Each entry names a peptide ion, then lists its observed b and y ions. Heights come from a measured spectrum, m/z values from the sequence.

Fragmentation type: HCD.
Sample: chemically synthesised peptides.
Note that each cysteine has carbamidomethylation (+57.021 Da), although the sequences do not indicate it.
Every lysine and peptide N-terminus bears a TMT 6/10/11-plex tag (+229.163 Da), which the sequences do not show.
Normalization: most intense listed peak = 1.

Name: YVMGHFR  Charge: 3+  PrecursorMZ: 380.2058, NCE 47
  (175.119 0.41) [y1]
  (230.127 0.08) [y3++]
  (322.187 0.32) [y2]
  (393.234 1.00) [b1]
  (459.246 0.04) [y3]
  (492.302 0.17) [b2]
  (516.268 0.07) [y4]
  (623.342 0.02) [b3]
  (647.308 0.02) [y5]

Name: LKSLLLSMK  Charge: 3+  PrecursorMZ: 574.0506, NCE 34
  (343.254 0.16) [b1]
  (350.760 0.10) [b2++]
  (376.276 0.23) [y1]
  (394.276 0.17) [b3++]
  (450.818 0.78) [b4++]
  (507.360 1.00) [b5++]
  (563.902 0.93) [b6++]
  (594.348 0.67) [y3]
  (607.418 0.31) [b7++]
  (672.938 0.06) [b8++]
  (689.449 0.13) [y8++]
  (707.432 0.38) [y4]
  (820.516 0.20) [y5]
  (900.628 0.02) [b4]
  (933.600 0.03) [y6]
  (1013.712 0.03) [b5]
  (1020.632 0.03) [y7]

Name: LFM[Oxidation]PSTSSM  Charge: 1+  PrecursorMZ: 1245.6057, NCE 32
  (237.090 0.01) [y2]
  (324.122 0.01) [y3]
  (343.254 0.58) [b1]
  (425.170 0.02) [y4]
  (490.323 1.00) [b2]
  (609.255 0.36) [y6]
  (637.358 0.55) [b3]
  (756.290 0.02) [y7]
  (821.443 0.06) [b5]
  (922.491 0.06) [b6]
  (1009.523 0.06) [b7]
  (1096.555 0.04) [b8]

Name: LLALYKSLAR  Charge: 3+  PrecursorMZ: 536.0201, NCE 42
  (175.119 1.00) [y1]
  (246.156 0.06) [y2]
  (343.254 0.57) [b1]
  (359.240 0.06) [y3]
  (446.272 0.14) [y4]
  (456.338 0.40) [b2]
  (483.800 0.06) [y6++]
  (527.375 0.72) [b3]
  (540.342 0.10) [y7++]
  (575.861 0.28) [y8++]
  (580.894 0.48) [b6++]
  (624.410 0.48) [b7++]
  (632.403 0.51) [y9++]
  (640.460 0.41) [b4]
  (680.952 0.25) [b8++]
  (716.471 0.27) [b9++]
  (803.523 0.14) [b5]
  (966.593 0.09) [y6]
  (1079.677 0.06) [y7]
  (1150.715 0.07) [y8]
  (1263.799 0.04) [y9]

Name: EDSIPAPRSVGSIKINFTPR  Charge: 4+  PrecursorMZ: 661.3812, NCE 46
  (175.119 0.30) [y1]
  (272.172 0.27) [y2]
  (359.213 0.17) [b1]
  (373.219 0.06) [y3]
  (374.211 0.01) [y6++]
  (474.240 0.72) [b2]
  (520.288 0.06) [y4]
  (548.303 0.05) [b8++]
  (552.840 0.02) [y7++]
  (561.272 1.00) [b3]
  (591.819 0.02) [b9++]
  (601.026 0.01) [y14+++]
  (609.382 0.01) [y8++]
  (632.703 0.16) [b14+++]
  (634.331 0.10) [y5]
  (652.898 0.02) [y9++]
  (657.056 0.02) [y16+++]
  (669.864 0.01) [b11++]
  (670.398 0.03) [b15+++]
  (674.356 0.61) [b4]
  (681.409 0.09) [y10++]
  (708.412 0.09) [b16+++]
  (713.380 0.09) [b12++]
  (730.943 0.04) [y11++]
  (747.415 0.10) [y6]
  (757.435 0.03) [b17+++]
  (769.922 0.06) [b13++]
  (771.409 0.08) [b5]
  (774.459 0.07) [y12++]
  (823.469 0.03) [b19+++]
  (842.446 0.16) [b6]
  (948.551 0.03) [b14++]
  (985.081 0.08) [y16++]
  (1361.810 0.02) [y10]
  (1460.879 0.02) [y11]

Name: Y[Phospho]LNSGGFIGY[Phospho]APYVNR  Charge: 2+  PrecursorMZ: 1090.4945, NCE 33
  (175.119 0.50) [y1]
  (289.162 0.41) [y2]
  (388.230 0.45) [y3]
  (473.200 0.65) [b1]
  (551.294 0.06) [y4]
  (586.284 0.34) [b2]
  (648.346 1.00) [y5]
  (700.327 0.44) [b3]
  (719.383 0.40) [y6]
  (787.359 0.15) [b4]
  (844.380 0.12) [b5]
  (901.402 0.18) [b6]
  (962.413 0.10) [y7]
  (1019.435 0.64) [y8]
  (1048.470 0.43) [b7]
  (1132.519 0.20) [y9]
  (1161.554 0.43) [b8]
  (1218.576 0.13) [b9]
  (1279.587 0.08) [y10]
  (1336.609 0.13) [y11]
  (1393.630 0.19) [y12]
  (1461.605 0.19) [b10]
  (1480.662 0.18) [y13]
  (1532.643 0.26) [b11]
  (1594.705 0.13) [y14]
  (1707.789 0.15) [y15]

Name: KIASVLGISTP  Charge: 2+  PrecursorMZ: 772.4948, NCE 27
  (116.071 0.11) [y1]
  (217.118 0.11) [y2]
  (304.150 0.02) [y3]
  (479.328 0.06) [b5++]
  (535.871 0.15) [b6++]
  (564.381 0.31) [b7++]
  (620.923 0.81) [b8++]
  (664.439 0.69) [b9++]
  (714.963 1.00) [b10++]
  (957.650 0.04) [b5]
  (1070.734 0.04) [b6]
  (1127.755 0.04) [b7]
  (1240.839 0.07) [b8]
  (1327.871 0.04) [b9]

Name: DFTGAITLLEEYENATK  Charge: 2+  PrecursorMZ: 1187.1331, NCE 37
  (345.197 0.64) [b1]
  (376.276 0.49) [y1]
  (477.323 0.37) [y2]
  (492.266 0.29) [b2]
  (548.361 0.26) [y3]
  (593.313 0.27) [b3]
  (650.335 0.47) [b4]
  (662.403 0.31) [y4]
  (721.372 1.00) [b5]
  (791.446 0.17) [y5]
  (834.456 0.55) [b6]
  (935.504 0.42) [b7]
  (954.509 0.20) [y6]
  (1048.588 0.27) [b8]
  (1083.552 0.15) [y7]
  (1161.672 0.16) [b9]
  (1212.595 0.16) [y8]
  (1290.714 0.13) [b10]
  (1325.679 0.15) [y9]
  (1419.757 0.10) [b11]
  (1438.763 0.06) [y10]
  (1539.810 0.11) [y11]
  (1582.820 0.02) [b12]
  (1652.894 0.04) [y12]
  (1711.863 0.02) [b13]
  (1780.953 0.02) [y14]
  (1825.906 0.02) [b14]
  (1882.001 0.01) [y15]